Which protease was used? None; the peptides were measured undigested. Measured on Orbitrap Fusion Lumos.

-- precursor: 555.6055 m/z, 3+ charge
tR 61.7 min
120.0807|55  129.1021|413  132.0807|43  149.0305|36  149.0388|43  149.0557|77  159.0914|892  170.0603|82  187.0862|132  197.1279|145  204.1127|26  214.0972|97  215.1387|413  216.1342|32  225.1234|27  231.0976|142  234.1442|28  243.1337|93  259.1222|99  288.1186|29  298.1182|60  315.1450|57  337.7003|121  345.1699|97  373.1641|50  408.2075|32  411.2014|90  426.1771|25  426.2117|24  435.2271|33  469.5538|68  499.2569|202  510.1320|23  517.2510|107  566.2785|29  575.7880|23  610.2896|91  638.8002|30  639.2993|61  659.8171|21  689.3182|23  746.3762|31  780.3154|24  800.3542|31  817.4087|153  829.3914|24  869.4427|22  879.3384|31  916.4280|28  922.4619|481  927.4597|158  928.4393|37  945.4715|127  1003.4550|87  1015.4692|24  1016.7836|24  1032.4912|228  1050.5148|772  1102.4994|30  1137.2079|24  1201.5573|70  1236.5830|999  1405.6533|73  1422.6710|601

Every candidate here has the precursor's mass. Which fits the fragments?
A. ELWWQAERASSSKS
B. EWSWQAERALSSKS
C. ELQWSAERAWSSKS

A (ELWWQAERASSSKS). The counts of b and y ions that match are 9 for A, 2 for B and 4 for C.

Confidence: 99%
Annotation:
  234.1442 y2+
  408.2075 y4+
  566.2785 y6+
  426.2117 y8++
  922.4619 y9+
  1050.5148 y10+
  1236.5830 y11+
  1422.6710 y12+
  243.1337 b2+
  216.1342 y2-H2O+
  517.2510 y10-NH3++
  610.2896 y11-NH3++
  1405.6533 y12-NH3+
  225.1234 b2-H2O+
  411.2014 b3-H2O+
  215.1387 a2+
  315.1450 int(WQ)
  345.1699 int(WW-CO)
  373.1641 int(WW)
  159.0914 imm. W